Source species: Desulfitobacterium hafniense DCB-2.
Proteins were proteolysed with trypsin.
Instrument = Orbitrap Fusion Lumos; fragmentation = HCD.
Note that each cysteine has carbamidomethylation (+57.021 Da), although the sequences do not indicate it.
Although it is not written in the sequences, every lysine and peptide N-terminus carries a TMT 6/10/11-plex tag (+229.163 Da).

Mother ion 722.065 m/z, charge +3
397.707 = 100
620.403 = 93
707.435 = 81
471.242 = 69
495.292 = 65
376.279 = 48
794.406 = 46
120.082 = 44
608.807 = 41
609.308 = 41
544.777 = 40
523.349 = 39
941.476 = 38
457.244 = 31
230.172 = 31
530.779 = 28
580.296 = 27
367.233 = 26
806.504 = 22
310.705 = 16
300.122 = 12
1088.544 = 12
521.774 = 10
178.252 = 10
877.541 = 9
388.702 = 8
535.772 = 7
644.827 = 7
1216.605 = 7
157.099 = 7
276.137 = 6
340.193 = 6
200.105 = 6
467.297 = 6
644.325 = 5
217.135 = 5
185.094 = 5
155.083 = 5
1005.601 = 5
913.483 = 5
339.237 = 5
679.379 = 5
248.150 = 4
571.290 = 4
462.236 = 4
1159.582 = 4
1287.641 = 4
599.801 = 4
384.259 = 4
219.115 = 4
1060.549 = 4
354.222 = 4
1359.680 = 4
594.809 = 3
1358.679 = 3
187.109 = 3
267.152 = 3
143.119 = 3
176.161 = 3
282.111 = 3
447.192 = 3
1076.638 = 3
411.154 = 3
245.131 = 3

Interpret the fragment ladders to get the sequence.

The precursor, m/z 722.065 with charge state 3+, has neutral mass 2163.173 Da.

y ions in order from the C-terminus, measured from water plus a proton (19.018):
y1 376.279: +357.261 = K(+229.16)
y2 523.349: +147.070 = F
y3 620.403: +97.054 = P
y4 707.435: +87.032 = S
y5 806.504: +99.069 = V
y6 877.541: +71.037 = A
y? 1005.601: +128.060 = a mass that would fit Q, or A + G
y? 1076.638: +71.037 = A
Subtract the last y ion from the whole peptide (MH+): 1087.54 = an unread stretch

Here is the b series, read from the N-terminus and starting from a proton (1.007):
b1 367.233: +366.226 = H with the terminal +229.16
b2 495.292: +128.059 = Q
b4 679.379: +184.087 = a mass that would fit P + S
b5 794.406: +115.027 = D
b6 941.476: +147.070 = F
b7 1088.544: +147.068 = F
b8 1159.582: +71.038 = A
b9 1216.605: +57.023 = G
b10 1287.641: +71.036 = A
b11 1358.679: +71.038 = A

Result: HQ<gap 184.087>DFFAGAAVSPFK, incomplete where a mass is shown.

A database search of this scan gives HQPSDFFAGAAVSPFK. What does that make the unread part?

184.087: PS, 184.085 by calculation
Whole peptide: calculated 2163.152 Da, measured 2163.173.

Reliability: 99%
Peak assignments:
  120.082 Imm-F
  157.099 internal-PS-CO
  185.094 internal-PS
  187.109 internal-VS
  200.105 internal-AGA
  217.135 internal-PF-CO
  219.115 internal-FA
  230.172 cleaved tag
  245.131 internal-PF
  248.150 b2++
  276.137 internal-FAG
  282.111 internal-PSD-H2O
  300.122 internal-PSD
  310.705 y3++
  339.237 a1+
  340.193 b4++
  354.222 y4++
  367.233 b1+
  376.279 y1+
  388.702 b5-H2O++
  397.707 b5++
  447.192 internal-PSDF
  462.236 b6-H2O++
  467.297 a2+
  471.242 b6++
  495.292 b2+
  523.349 y2+
  535.772 b7-H2O++
  544.777 b7++
  571.290 b8-H2O++
  580.296 b8++
  599.801 b9-H2O++
  608.807 b9++
  609.308 b9++ iso1
  620.403 y3+
  644.325 b10++
  644.827 b10++ iso1
  679.379 b4+
  707.435 y4+
  794.406 b5+
  806.504 y5+
  877.541 y6+
  913.483 a6+
  941.476 b6+
  1005.601 y8+
  1060.549 a7+
  1076.638 y9+
  1088.544 b7+
  1159.582 b8+
  1216.605 b9+
  1287.641 b10+
  1358.679 b11+
  1359.680 b11+ iso1